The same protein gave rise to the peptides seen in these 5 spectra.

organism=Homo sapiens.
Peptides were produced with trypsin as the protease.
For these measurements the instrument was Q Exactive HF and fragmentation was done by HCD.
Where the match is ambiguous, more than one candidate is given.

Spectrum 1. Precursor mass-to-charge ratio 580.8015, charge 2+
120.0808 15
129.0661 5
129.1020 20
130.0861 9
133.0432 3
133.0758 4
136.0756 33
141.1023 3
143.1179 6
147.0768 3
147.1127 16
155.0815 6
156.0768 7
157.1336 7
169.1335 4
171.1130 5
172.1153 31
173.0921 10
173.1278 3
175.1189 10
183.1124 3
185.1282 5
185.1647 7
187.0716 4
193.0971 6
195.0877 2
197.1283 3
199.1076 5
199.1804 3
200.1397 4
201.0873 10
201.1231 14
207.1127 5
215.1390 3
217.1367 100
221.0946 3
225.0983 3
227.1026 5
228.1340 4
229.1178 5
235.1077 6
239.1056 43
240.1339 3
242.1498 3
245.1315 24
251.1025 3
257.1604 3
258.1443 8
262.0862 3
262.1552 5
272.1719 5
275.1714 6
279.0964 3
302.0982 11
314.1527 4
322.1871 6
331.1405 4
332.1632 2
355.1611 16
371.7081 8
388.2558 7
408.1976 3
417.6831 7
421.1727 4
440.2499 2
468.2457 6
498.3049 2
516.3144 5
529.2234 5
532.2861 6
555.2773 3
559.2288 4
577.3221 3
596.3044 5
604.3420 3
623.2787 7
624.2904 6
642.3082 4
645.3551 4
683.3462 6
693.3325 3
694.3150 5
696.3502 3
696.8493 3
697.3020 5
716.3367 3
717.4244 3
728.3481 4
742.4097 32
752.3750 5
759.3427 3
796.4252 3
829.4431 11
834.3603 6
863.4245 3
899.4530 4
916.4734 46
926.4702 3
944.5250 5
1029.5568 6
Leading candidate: MLSSPEQIQK
Certainty: 0.99
Peak annotations:
a2: 217.1367
y8: 916.4734
y6: 742.4097
b2: 245.1315
y1-H2O: 129.1020
internal PEQ: 355.1611
y1: 147.1127
y7: 829.4431
y1-NH3: 130.0861
y6++: 371.7081
y2-NH3: 258.1443
y3: 388.2558
internal PEQI: 468.2457
y9: 1029.5568
y2: 275.1714
internal PEQIQ: 596.3044
y4: 516.3144
y8-NH3: 899.4530
y5: 645.3551
b3-H2O: 314.1527
y2-H2O: 257.1604
y4-H2O: 498.3049
b3: 332.1632

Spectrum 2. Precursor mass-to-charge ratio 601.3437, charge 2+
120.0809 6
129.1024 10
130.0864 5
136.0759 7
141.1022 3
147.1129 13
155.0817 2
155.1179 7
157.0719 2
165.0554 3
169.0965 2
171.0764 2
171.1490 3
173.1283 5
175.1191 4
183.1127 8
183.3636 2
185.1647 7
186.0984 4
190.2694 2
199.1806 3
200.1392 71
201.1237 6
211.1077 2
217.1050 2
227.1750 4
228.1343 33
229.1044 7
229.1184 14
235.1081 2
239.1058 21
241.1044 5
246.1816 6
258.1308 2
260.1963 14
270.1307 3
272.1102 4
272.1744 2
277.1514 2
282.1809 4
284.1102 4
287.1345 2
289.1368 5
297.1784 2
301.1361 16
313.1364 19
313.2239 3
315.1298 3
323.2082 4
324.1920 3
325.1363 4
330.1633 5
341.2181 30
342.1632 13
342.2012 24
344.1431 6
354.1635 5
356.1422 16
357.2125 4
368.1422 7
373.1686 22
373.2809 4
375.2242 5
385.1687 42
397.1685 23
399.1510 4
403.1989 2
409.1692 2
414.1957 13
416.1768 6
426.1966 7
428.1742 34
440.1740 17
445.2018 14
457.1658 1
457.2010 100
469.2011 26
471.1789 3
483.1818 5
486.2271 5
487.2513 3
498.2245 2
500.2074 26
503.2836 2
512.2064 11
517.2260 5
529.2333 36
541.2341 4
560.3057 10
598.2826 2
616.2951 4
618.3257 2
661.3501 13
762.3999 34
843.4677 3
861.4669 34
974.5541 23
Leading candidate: NLLVTTGQEVK
Certainty: 0.99
Peak annotations:
a2: 200.1392
y8: 861.4669
y7: 762.3999
b2: 228.1343
b3: 341.2181
y9: 974.5541
internal GQEV: 414.1957
y6: 661.3501
y1: 147.1129
y1-H2O: 129.1024
y5: 560.3057
internal TGQE: 416.1768
y2: 246.1816
y1-NH3: 130.0864
y3: 375.2242
b3-H2O: 323.2082
y3-H2O: 357.2125
b3-NH3: 324.1920
internal GQE: 315.1298
a3: 313.2239
internal TGQ: 287.1345
y4: 503.2836
b2-NH3: 211.1077

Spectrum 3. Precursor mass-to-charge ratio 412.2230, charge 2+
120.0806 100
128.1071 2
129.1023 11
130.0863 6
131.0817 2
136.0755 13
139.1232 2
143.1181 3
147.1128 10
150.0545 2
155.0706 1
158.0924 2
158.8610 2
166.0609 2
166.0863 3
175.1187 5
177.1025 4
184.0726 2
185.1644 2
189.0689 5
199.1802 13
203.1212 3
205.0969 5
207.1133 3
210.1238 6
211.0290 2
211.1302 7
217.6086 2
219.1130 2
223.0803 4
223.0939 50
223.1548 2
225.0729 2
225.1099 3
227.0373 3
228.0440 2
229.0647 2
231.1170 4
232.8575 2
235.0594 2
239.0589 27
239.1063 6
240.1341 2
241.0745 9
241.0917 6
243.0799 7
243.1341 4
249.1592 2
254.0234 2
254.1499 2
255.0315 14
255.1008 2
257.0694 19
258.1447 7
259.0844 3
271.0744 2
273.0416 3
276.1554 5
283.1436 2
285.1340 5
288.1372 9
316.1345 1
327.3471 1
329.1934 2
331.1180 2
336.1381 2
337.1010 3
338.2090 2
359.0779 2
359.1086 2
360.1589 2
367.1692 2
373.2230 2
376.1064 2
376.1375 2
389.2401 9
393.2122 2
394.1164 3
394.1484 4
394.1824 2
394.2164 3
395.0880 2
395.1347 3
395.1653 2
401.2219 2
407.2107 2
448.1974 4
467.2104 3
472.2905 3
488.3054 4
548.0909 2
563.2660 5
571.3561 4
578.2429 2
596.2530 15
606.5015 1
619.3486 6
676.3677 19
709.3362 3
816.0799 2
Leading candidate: FGMVLEK
Certainty: 0.99
Peak annotations:
Imm-F: 120.0806
y6: 676.3677
y1-H2O: 129.1023
y1: 147.1128
internal GMV: 288.1372
y3: 389.2401
y2-H2O: 258.1447
y1-NH3: 130.0863
y5: 619.3486
y2: 276.1554
b2: 205.0969
a2: 177.1025
y4: 488.3054
internal GMVL: 401.2219
b3: 336.1381

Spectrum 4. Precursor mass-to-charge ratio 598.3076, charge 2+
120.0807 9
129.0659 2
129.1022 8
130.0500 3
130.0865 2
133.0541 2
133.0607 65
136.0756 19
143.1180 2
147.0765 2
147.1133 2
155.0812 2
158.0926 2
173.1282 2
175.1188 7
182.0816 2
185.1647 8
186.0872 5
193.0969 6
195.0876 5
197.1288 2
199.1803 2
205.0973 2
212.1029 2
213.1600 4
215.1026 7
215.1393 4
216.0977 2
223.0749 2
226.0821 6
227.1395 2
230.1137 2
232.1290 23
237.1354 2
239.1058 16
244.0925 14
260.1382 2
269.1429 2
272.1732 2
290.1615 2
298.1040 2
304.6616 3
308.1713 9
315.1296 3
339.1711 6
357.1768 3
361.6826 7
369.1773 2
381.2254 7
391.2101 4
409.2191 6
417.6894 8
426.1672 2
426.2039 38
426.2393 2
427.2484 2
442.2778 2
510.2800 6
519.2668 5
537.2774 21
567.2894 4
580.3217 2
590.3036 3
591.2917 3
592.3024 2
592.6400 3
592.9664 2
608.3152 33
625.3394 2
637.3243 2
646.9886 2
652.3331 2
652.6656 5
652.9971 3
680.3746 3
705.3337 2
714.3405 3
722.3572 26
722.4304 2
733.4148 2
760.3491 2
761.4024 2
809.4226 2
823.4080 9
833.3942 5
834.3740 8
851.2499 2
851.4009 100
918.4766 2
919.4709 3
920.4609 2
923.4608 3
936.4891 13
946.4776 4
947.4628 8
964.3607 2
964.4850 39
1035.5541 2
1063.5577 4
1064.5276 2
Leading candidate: HGITQANELVN
Certainty: 0.99
Peak annotations:
b8: 851.4009
y1: 133.0607
b9: 964.4850
b8++: 426.2039
b6: 608.3152
b7: 722.3572
y2: 232.1290
b5: 537.2774
internal NE: 244.0925
a9: 936.4891
a8: 823.4080
b3: 308.1713
b8-NH3: 834.3740
internal LV-CO: 185.1647
b9-NH3: 947.4628
b8-NH3++: 417.6894
b7++: 361.6826
y2-NH3: 215.1026
a4: 381.2254
internal NE-H2O: 226.0821
b4: 409.2191
b5-H2O: 519.2668
b8-H2O: 833.3942
b2: 195.0876
internal AN: 186.0872
internal LV: 213.1600
b4-H2O: 391.2101
b9-H2O: 946.4776
internal IT: 215.1393
b10: 1063.5577
internal ANE: 315.1296
b6-H2O: 590.3036
b6-NH3: 591.2917
b6++: 304.6616
internal NEL: 357.1768
internal NE-CO: 216.0977
internal IT-H2O: 197.1288
a6: 580.3217
internal AN-CO: 158.0926
internal TQ-H2O: 212.1029
b5-H2O++: 260.1382
a10: 1035.5541
b7-NH3: 705.3337
b5++: 269.1429
internal TQ: 230.1137
b3-H2O: 290.1615

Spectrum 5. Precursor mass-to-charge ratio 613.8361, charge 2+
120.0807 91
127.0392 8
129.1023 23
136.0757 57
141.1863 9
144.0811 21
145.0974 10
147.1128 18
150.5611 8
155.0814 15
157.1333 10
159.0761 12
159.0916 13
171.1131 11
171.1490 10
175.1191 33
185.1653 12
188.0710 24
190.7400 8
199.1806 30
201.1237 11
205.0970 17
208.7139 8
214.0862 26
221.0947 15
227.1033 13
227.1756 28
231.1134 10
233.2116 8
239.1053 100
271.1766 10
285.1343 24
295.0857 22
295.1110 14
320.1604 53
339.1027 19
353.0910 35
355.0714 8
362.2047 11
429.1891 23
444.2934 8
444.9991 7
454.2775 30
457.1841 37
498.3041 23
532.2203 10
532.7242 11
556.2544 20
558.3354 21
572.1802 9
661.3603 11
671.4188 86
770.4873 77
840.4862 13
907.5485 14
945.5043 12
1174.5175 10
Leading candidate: GDFHVINGVLR
Certainty: 0.99
Peak annotations:
Imm-F: 120.0807
y6: 671.4188
y7: 770.4873
b4: 457.1841
y1: 175.1191
y8++: 454.2775
a4: 429.1891
y5: 558.3354
b5: 556.2544
y8: 907.5485
y2-NH3: 271.1766
y4: 444.2934

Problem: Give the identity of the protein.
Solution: Exportin-2 (CSE1L, P55060).

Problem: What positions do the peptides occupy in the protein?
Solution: MLSSPEQIQK (100-109), GDFHVINGVLR (141-151), NLLVTTGQEVK (299-309), HGITQANELVN (446-456), FGMVLEK (818-824).

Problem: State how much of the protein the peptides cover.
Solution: 5% coverage, from 50 of 971 residues.